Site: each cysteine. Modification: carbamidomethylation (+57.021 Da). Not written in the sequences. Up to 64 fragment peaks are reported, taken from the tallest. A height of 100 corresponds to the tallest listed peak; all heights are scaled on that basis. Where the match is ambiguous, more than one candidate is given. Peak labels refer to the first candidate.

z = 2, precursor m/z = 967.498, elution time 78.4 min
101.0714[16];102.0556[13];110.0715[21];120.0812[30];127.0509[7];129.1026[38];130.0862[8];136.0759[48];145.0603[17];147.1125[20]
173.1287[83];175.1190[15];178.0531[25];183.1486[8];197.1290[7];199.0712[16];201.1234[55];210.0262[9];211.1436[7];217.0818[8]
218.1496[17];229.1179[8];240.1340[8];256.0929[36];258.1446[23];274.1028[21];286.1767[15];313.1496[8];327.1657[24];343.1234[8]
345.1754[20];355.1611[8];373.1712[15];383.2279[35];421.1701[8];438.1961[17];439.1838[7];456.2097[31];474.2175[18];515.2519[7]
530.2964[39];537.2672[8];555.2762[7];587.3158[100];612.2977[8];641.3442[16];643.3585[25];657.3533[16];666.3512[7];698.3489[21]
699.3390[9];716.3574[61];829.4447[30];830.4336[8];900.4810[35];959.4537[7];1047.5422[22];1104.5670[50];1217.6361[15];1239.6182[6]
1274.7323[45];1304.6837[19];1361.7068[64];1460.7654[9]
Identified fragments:
y1 147.1125
y2 218.1496
y5 530.2964
y6 587.3158
y7 716.3574
y8 829.4447
y9 900.4810
y10 1047.5422
y11 1104.5670
y12 1217.6361
y13 1304.6837
y14 1361.7068
y15 1460.7654
b2 201.1234
b3 258.1446
b4 345.1754
b5 474.2175
b9 830.4336
y1-H2O 129.1026
y1-NH3 130.0862
y7-H2O 698.3489
b3-H2O 240.1340
b4-H2O 327.1657
b5-H2O 456.2097
b6-H2O 555.2762
b7-H2O 612.2977
b8-H2O 699.3390
a2 173.1287
internal GS-H2O 127.0509
internal GS 145.0603
internal SE-H2O 199.0712
internal SE 217.0818
internal EV 229.1179
internal GSE-H2O 256.0929
internal GSE 274.1028
internal PSQ 313.1496
internal GSEV 373.1712
immonium Q 101.0714
immonium E 102.0556
immonium F 120.0812
Rank 1: SIGSEVGSLGFAIEGPSQAK (99%)
Modifications: none; Matched intensity: 74%; Bonds covered: 16 of 19; Protein: Filamin-B (FLNB, O75369); Position in protein: 574-593; Protein's organism: Homo sapiens; Precursor neutral mass: 1932.981 Da

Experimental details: Sample organism: Homo sapiens. Conditions of this sample: material: colon tissue; method: LC-MS/MS, Q Exactive HF. Which fragmentation method? HCD.